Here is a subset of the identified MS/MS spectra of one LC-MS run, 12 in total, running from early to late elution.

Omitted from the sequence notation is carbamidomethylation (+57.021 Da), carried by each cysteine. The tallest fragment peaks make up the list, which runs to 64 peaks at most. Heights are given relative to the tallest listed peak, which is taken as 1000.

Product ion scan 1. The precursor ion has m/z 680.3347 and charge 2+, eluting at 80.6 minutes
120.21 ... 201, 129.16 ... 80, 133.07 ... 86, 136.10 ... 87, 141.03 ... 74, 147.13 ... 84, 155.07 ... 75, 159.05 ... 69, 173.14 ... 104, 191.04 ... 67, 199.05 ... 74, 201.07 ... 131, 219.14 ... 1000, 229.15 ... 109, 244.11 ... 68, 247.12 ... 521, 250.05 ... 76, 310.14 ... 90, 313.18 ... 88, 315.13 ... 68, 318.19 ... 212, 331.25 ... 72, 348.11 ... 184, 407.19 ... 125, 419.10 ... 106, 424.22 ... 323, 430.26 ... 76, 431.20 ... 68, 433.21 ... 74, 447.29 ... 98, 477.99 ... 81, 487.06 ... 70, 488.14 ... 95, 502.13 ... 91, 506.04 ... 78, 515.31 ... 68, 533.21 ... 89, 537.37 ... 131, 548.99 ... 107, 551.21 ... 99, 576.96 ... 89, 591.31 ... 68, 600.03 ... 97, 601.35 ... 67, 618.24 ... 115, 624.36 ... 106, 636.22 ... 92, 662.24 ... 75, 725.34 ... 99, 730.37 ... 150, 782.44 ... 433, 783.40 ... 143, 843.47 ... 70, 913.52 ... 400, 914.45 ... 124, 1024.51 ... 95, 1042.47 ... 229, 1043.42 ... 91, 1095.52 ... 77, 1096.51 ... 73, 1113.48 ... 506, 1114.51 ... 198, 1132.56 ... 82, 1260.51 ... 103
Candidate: VFAEMGTSLNYK
Estimated confidence: 0.99
Mass error: +0.6 ppm
Peak identities:
147.13,y1
310.14,y2
424.22,y3
537.37,y4
624.36,y5
725.34,y6
782.44,y7
913.52,y8
1042.47,y9
1113.48,y10
1260.51,y11
247.12,b2
318.19,b3
447.29,b4
129.16,y1-H2O
407.19,y3-NH3
1024.51,y9-H2O
1095.52,y10-H2O
229.15,b2-H2O
430.26,b4-NH3
219.14,a2
120.21,immonium F
136.10,immonium Y
783.40,y7 13C
914.45,y8 13C
1043.42,y9 13C
1114.51,y10 13C

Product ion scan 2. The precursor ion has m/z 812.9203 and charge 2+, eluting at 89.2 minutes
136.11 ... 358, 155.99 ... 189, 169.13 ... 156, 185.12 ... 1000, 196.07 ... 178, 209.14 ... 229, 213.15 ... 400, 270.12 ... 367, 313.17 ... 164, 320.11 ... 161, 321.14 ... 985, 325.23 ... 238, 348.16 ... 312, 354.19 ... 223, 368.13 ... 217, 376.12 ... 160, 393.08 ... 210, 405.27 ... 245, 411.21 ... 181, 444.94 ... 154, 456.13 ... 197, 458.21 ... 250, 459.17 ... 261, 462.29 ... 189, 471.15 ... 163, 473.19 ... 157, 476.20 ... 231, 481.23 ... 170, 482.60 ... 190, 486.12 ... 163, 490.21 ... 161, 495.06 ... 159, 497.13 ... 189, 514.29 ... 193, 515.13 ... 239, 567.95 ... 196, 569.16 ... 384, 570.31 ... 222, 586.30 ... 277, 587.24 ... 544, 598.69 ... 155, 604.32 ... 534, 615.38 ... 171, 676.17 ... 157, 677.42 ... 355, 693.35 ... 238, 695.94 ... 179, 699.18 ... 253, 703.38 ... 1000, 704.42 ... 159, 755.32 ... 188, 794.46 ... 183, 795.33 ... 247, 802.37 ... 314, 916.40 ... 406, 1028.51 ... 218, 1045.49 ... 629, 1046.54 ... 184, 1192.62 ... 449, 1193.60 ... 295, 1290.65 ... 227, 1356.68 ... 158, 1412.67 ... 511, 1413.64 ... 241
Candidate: LVGYFENVVQQNSK
Estimated confidence: 0.99
Mass error: +0.2 ppm
Peak identities:
348.16,y3
476.20,y4
604.32,y5
703.38,y6
802.37,y7
916.40,y8
1045.49,y9
1192.62,y10
1412.67,y12
213.15,b2
270.12,b3
458.21,y4-H2O
459.17,y4-NH3
586.30,y5-H2O
587.24,y5-NH3
1028.51,y9-NH3
185.12,a2
405.27,a4
136.11,immonium Y
704.42,y6 13C
1046.54,y9 13C
1193.60,y10 13C
1413.64,y12 13C

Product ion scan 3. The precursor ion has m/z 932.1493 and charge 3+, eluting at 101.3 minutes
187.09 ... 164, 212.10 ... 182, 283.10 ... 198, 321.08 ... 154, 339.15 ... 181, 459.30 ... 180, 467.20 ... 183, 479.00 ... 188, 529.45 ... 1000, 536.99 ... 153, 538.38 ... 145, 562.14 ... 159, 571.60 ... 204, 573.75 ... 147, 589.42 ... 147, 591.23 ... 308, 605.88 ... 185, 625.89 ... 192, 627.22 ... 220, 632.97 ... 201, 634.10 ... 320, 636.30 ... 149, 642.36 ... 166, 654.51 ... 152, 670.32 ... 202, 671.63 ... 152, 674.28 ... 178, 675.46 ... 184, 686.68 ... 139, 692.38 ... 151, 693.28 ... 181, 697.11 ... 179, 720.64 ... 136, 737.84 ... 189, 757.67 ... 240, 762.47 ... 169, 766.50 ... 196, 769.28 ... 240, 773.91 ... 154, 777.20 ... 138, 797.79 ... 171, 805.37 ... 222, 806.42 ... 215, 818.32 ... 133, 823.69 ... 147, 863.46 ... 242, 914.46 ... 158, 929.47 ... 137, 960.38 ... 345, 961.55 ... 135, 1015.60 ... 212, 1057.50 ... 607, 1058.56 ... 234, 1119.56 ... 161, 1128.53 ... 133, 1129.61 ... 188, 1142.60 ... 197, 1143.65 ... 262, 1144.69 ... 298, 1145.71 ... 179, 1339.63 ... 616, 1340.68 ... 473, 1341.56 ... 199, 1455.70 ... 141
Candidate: TLPGDHALPLQQALPNAPPGMTDAVNR
Estimated confidence: 0.99
Mass error: +1.0 ppm
Peak identities:
459.30,y4
675.46,y6
806.42,y7
863.46,y8
960.38,y9
1057.50,y10
529.45,y10^2
1128.53,y11
1339.63,y13
670.32,y13^2
762.47,y15^2
692.38,b7
805.37,b8
1015.60,b10
1143.65,b11
636.30,b12^2
1455.70,b14
777.20,b15^2
674.28,b7-H2O
187.09,a2
961.55,y9 13C
1058.56,y10 13C
1340.68,y13 13C

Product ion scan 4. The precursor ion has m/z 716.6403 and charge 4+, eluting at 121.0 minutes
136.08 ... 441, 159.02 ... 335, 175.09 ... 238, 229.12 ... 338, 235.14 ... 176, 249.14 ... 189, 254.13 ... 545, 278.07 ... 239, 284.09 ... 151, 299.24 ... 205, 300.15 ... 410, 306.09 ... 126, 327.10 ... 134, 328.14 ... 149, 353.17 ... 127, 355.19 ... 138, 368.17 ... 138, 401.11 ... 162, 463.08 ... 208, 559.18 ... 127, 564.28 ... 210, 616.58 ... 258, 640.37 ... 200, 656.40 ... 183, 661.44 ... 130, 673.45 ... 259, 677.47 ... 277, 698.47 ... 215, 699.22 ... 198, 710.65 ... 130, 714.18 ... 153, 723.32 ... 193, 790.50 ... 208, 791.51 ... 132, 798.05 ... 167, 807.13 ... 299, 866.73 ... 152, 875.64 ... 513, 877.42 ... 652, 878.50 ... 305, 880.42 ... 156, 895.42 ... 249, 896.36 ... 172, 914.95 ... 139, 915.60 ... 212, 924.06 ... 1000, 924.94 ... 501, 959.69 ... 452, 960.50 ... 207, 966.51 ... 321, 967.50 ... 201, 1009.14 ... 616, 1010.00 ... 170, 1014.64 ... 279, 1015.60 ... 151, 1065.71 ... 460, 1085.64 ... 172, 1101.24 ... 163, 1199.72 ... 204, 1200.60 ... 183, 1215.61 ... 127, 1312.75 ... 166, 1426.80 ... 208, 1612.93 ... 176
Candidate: GTLYNNAIVAPHWNLNAHSIIYIIR
Estimated confidence: 0.99
Mass error: +1.0 ppm
Peak identities:
175.09,y1
401.11,y3
564.28,y4
677.47,y5
790.50,y6
877.42,y7
1014.64,y8
1085.64,y9
1199.72,y10
1312.75,y11
1426.80,y12
714.18,y12^2
1612.93,y13
807.13,y13^2
875.64,y14^2
924.06,y15^2
616.58,y15^3
959.69,y16^2
640.37,y16^3
1009.14,y17^2
1065.71,y18^2
1101.24,y19^2
1215.61,y21^2
798.05,y13-H2O^2
914.95,y15-H2O^2
254.13,b3-H2O
136.08,immonium Y
791.51,y6 13C
878.50,y7 13C
1015.60,y8 13C
1200.60,y10 13C

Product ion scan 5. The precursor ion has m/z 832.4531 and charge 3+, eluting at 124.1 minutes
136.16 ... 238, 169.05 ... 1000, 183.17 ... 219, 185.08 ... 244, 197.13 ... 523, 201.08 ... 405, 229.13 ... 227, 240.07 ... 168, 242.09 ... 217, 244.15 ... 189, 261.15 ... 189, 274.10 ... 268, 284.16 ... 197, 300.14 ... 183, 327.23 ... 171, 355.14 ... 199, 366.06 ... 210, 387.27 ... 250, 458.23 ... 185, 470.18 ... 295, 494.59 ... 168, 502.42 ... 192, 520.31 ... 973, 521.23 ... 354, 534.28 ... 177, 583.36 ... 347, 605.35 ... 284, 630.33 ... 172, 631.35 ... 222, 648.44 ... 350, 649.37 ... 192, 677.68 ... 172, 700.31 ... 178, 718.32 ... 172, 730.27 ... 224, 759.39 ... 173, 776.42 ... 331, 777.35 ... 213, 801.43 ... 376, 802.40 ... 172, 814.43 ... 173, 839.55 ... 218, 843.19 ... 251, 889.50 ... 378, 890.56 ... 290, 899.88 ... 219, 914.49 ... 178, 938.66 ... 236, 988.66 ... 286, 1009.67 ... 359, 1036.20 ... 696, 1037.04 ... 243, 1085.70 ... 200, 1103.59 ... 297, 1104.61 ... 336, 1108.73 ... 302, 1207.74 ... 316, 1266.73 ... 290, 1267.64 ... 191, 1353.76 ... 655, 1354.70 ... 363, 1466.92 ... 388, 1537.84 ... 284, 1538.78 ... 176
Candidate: LDPVSGELFALSYDVIQKPYLK
Estimated confidence: 0.99
Mass error: +0.6 ppm
Peak identities:
520.31,y4
648.44,y5
776.42,y6
889.50,y7
988.66,y8
1103.59,y9
1266.73,y10
1353.76,y11
677.68,y11^2
1466.92,y12
1537.84,y13
843.19,y14^2
899.88,y15^2
1036.20,y18^2
1085.70,y19^2
229.13,b2
630.33,y5-H2O
631.35,y5-NH3
759.39,y6-NH3
201.08,a2
136.16,immonium Y
521.23,y4 13C
649.37,y5 13C
777.35,y6 13C
1267.64,y10 13C
1354.70,y11 13C
1538.78,y13 13C

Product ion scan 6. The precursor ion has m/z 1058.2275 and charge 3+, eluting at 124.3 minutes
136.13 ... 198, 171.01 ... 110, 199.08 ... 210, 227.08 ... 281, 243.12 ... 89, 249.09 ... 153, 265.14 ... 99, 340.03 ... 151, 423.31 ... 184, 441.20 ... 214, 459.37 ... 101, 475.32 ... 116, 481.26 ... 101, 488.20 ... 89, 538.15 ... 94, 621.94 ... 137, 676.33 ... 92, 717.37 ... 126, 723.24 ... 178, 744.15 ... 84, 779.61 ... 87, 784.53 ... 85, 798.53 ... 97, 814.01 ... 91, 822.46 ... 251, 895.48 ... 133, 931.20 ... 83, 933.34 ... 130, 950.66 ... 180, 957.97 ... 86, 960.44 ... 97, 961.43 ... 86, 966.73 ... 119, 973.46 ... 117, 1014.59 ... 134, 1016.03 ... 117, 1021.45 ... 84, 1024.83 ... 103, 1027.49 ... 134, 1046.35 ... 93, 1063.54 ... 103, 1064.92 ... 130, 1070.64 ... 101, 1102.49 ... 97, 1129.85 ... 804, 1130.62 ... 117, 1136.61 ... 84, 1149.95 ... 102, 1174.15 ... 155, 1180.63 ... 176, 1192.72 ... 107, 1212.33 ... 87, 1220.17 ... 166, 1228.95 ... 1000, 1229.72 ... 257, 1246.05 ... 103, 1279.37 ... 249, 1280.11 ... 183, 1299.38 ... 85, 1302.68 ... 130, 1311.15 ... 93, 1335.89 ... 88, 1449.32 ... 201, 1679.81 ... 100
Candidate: IYPELTPTPLQLEEDLEQLKVLENGYK
Estimated confidence: 0.90
Mass error: +0.5 ppm
Peak identities:
481.26,y4
723.24,y6
822.46,y7
950.66,y8
1063.54,y9
1024.83,y17^2
1129.85,y19^2
1228.95,y21^2
1279.37,y22^2
1335.89,y23^2
717.37,b6
1302.68,y11-H2O
249.09,a2
475.32,a4
960.44,y16^2 or y25-H2O^3
136.13,immonium Y

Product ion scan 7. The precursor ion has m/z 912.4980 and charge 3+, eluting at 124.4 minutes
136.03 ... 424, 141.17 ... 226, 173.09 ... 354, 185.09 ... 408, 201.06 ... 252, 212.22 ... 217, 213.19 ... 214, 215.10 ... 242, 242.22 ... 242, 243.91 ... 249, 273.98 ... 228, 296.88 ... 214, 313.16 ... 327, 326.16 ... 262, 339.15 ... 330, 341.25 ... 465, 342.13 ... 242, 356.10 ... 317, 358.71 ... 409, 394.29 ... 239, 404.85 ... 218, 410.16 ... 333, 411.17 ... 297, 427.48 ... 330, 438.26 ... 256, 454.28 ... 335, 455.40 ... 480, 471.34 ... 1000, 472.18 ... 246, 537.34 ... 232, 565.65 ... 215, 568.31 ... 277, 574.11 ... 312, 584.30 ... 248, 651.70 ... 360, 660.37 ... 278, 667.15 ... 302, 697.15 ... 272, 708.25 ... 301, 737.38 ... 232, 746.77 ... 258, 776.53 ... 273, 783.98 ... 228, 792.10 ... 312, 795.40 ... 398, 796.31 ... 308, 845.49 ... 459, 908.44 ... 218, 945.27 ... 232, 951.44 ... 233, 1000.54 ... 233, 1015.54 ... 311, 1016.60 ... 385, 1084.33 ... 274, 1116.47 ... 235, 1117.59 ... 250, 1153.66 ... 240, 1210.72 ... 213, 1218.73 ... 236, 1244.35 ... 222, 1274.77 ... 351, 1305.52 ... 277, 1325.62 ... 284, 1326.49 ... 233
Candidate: IVNGAPNEILLVLDGTTGLNM[+15.9949]LPQAR
Estimated confidence: 0.90
Mass error: +1.2 ppm
Peak identities:
471.34,y4
584.30,y5
845.49,y7
1015.54,y9
1116.47,y10
1274.77,y12
455.40,b5
795.40,b8
908.44,b9
438.26,b5-NH3
1117.59,b11-NH3
185.09,a2
472.18,y4 13C

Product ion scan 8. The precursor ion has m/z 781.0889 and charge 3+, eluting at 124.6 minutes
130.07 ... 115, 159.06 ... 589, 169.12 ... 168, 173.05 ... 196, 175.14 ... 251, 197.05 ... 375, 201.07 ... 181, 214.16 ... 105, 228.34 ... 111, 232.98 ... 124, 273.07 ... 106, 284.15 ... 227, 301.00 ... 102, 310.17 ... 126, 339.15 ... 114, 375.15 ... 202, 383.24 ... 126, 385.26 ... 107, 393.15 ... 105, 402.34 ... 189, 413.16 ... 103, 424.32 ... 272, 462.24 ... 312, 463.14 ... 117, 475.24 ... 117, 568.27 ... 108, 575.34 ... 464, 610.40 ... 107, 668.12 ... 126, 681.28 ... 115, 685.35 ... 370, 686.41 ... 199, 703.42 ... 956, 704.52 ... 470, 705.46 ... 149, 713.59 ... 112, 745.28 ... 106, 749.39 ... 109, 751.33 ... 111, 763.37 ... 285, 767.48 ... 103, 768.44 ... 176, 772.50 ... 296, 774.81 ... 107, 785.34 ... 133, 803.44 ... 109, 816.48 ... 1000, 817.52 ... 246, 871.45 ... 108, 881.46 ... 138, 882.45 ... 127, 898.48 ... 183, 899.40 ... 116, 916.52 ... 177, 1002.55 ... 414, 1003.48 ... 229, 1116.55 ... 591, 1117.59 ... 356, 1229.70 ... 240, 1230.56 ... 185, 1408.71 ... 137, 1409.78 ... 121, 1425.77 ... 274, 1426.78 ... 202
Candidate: ISTVNSNSLPVLNWLQLSAER
Estimated confidence: 0.99
Mass error: +0.5 ppm
Peak identities:
175.14,y1
375.15,y3
462.24,y4
575.34,y5
703.42,y6
816.48,y7
1002.55,y8
1116.55,y9
1229.70,y10
1425.77,y12
713.59,y12^2
201.07,b2
803.44,b8
402.34,b8^2
916.52,b9
763.37,b14^2
685.35,y6-H2O
284.15,b3-H2O
383.24,b4-H2O
785.34,b8-H2O
898.48,b9-H2O
173.05,a2
159.06,immonium W
463.14,y4 13C
686.41,y6-H2O 13C
704.52,y6 13C
817.52,y7 13C
899.40,b9-H2O 13C
1003.48,y8 13C
1117.59,y9 13C
1230.56,y10 13C
1426.78,y12 13C

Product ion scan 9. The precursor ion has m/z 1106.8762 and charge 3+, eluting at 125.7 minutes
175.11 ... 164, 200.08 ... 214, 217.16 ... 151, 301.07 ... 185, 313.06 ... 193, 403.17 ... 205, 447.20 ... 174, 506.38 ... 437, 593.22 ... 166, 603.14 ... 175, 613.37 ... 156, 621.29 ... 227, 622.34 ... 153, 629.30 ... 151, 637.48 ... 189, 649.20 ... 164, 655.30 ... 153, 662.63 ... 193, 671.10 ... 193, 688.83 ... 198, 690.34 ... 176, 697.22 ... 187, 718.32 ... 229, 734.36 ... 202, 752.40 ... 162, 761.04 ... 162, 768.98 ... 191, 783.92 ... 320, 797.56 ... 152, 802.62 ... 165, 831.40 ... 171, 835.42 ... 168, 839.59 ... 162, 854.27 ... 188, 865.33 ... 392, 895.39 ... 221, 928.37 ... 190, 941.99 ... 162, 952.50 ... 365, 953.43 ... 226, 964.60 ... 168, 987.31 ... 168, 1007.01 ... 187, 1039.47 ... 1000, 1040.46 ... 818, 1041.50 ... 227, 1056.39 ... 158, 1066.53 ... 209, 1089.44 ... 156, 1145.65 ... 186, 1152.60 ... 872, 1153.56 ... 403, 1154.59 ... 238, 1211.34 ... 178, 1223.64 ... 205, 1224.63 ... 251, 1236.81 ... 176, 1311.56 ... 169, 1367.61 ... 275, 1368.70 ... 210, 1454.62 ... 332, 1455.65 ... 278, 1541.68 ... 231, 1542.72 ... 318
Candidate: FKDDTIDETSTLAQVLSSGSAISSMLDMSIR
Estimated confidence: 0.90
Mass error: +1.8 ppm
Peak identities:
175.11,y1
506.38,y4
621.29,y5
734.36,y6
865.33,y7
952.50,y8
1039.47,y9
1152.60,y10
1223.64,y11
1367.61,y13
1454.62,y14
1541.68,y15
835.42,b7
964.60,b8
953.43,y8 13C
1040.46,y9 13C
1153.56,y10 13C
1368.70,y13 13C
1455.65,y14 13C

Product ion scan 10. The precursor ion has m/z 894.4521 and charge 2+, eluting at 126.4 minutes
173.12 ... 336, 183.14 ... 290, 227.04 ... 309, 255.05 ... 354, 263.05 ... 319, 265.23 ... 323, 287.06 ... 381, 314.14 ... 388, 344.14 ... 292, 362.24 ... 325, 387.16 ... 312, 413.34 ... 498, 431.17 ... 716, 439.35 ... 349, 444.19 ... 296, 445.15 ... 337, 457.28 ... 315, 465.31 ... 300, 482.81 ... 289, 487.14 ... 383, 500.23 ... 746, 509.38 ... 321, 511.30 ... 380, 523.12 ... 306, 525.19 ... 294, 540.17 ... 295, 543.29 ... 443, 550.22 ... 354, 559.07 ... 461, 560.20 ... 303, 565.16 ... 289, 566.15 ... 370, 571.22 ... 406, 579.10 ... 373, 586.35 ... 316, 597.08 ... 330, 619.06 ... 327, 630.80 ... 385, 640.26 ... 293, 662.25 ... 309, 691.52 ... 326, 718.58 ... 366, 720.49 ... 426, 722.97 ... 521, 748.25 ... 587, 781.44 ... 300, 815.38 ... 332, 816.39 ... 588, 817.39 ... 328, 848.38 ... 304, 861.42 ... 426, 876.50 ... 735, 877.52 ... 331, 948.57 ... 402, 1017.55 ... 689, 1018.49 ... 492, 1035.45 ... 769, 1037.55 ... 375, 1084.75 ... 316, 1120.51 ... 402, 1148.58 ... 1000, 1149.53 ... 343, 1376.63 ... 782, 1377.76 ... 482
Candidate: RGQDQYLSSILDFVF
Estimated confidence: 0.99
Mass error: +0.4 ppm
Peak identities:
265.23,y2
640.26,y5
457.28,b4
748.25,b6
861.42,b7
948.57,b8
1035.45,b9
1148.58,b10
1376.63,b12
314.14,a3
1149.53,b10 13C
1377.76,b12 13C

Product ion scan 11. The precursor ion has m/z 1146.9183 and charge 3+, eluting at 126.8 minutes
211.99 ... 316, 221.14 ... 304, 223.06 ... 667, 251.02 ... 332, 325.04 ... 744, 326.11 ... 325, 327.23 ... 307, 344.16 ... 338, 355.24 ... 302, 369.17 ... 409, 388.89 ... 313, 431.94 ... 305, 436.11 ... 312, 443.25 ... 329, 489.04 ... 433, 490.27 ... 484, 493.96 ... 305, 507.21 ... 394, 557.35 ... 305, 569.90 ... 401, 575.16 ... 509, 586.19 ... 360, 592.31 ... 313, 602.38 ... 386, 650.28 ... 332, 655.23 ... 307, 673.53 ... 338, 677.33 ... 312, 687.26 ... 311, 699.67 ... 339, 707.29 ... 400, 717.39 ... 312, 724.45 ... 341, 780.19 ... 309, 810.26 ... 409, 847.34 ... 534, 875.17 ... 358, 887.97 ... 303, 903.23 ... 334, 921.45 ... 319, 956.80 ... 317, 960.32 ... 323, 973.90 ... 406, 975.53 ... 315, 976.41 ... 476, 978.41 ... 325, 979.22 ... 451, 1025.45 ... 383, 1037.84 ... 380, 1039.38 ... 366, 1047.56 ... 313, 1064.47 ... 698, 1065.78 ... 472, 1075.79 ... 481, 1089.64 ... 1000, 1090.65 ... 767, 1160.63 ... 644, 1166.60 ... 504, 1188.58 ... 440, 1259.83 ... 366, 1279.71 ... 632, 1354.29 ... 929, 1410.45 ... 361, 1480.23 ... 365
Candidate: SYANALISTFEDPEKILEQTVLEMNNDLIK
Estimated confidence: 0.90
Mass error: +1.6 ppm
Peak identities:
602.38,y5
847.34,y7
976.41,y8
1089.64,y9
1188.58,y10
1064.47,y18^2
1259.83,y21^2
1410.45,y24^2
978.41,y25^3
251.02,b2
436.11,b4
507.21,b5
921.45,b9
1075.79,b19^2
355.24,y3-H2O
223.06,a2
1090.65,y9 13C

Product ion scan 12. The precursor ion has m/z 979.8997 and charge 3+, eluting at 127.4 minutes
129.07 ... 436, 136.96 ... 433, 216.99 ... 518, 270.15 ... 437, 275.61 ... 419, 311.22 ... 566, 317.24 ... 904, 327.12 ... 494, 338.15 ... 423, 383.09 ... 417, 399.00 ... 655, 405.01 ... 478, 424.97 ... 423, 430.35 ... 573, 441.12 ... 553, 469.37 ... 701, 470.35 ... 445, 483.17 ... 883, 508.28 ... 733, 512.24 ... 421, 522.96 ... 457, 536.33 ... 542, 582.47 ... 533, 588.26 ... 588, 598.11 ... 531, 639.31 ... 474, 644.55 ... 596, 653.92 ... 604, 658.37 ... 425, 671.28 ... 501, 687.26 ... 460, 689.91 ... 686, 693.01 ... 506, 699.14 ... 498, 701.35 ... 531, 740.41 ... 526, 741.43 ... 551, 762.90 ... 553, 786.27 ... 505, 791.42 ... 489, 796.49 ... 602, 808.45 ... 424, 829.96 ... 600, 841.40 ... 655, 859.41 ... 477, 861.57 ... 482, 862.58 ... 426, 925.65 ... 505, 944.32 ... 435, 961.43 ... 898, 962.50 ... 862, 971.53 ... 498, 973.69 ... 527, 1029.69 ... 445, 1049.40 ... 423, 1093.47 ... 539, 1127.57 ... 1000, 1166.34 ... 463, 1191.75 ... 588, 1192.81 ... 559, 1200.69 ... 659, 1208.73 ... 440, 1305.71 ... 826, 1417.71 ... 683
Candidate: SLQNGIVVNLLGLGAAILGM[+15.9949]QATVGTLVAK
Estimated confidence: 0.90
Mass error: +1.4 ppm
Peak identities:
317.24,y3
430.35,y4
588.26,y6
687.26,y7
859.41,y9
1191.75,y12
1417.71,y14
1305.71,y27^2
925.65,b9
1208.73,b12
1192.81,y12 13C

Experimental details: Source organism: Solanum lycopersicum. Recorded for this sample: strain: Micro-Tom; material: fruit plastoglobules. The proteins underwent trypsin digestion. Measurements were performed with Orbitrap Exploris 480 as the instrument. MS2 resolution: low (0.5 m/z tolerance).